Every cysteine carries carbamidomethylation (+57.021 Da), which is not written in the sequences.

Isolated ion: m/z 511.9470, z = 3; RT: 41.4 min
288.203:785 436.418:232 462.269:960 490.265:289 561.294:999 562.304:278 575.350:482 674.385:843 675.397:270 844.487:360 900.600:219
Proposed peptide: DALAATFGILASDLR (0.90)
Elemental formula: C68H112N18O22
Precursor error: -0.4 ppm
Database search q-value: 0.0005
Labelled peaks:
288.203 785 y2
436.418 232 unassigned
462.269 960 unassigned
490.265 289 y4
561.294 999 y5
562.304 278 unassigned
575.350 482 unassigned
674.385 843 y6
675.397 270 unassigned
844.487 360 y8
900.600 219 unassigned

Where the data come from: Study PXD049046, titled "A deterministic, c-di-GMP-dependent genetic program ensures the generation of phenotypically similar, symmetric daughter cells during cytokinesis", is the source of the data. Sample species: Myxococcus xanthus. Sample conditions: material: cells; treatment: biotin 100 µM and cephalexin 35 µg/ml; time: 4 h; medium: 1% CTT liquid medium; extract: streptavidin enrichment of biotinylated proteins, on-bead tryptic digest. enzyme=trypsin. How were the spectra acquired? On Orbitrap Exploris 480, using HCD.